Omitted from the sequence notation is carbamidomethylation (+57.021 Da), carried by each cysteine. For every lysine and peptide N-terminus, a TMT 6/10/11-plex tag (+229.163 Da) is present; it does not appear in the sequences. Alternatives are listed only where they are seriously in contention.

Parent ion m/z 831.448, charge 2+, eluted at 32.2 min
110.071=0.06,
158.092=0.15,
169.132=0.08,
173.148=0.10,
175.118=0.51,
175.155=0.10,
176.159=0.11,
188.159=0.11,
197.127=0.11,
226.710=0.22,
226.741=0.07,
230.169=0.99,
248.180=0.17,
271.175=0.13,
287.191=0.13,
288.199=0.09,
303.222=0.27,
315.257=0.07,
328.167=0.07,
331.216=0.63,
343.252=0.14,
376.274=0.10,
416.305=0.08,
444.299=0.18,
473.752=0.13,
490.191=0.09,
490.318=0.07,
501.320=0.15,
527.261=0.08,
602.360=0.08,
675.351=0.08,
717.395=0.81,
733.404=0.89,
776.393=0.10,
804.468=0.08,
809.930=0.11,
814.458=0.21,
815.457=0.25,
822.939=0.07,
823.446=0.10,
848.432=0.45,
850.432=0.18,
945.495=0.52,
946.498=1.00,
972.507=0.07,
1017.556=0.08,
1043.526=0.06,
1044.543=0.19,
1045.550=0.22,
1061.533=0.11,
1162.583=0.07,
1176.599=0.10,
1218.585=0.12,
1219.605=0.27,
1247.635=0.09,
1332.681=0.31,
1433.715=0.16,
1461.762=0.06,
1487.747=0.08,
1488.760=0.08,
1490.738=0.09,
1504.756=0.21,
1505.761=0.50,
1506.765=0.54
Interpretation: TLGTDMPVMAQIR
Probability: 99%
Calculated mass: 1660.8843 Da; Explained intensity: 46%; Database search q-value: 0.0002; Residues the ladder does not order: M9-Q11
Peak identities:
158.092 y1-NH3
175.118 y1
230.169 tag ion
271.175 y2-NH3
288.199 y2
303.222 a1
328.167 internal-MPV
331.216 b1
416.305 a2
444.299 b2
501.320 b3
527.261 internal-PVMAQ
602.360 b4
717.395 b5
814.458 y7
822.939 p-NH3(2+)
823.446 p-NH3(2+) M+1
848.432 b6
945.495 b7
1044.543 b8
1045.550 b8 M+1
1218.585 y11
1487.747 b12
1488.760 b12 M+1

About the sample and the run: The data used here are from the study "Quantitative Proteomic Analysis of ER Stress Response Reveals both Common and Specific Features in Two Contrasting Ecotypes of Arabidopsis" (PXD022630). Material from Arabidopsis thaliana was analysed. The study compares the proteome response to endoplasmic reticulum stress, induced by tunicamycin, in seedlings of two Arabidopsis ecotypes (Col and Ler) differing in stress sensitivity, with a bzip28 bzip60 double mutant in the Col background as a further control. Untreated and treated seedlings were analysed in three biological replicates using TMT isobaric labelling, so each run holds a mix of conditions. Sample conditions: material: whole seedlings. The protein sample was treated with trypsin for digestion. The spectra come from Q Exactive, and fragmentation was by HCD.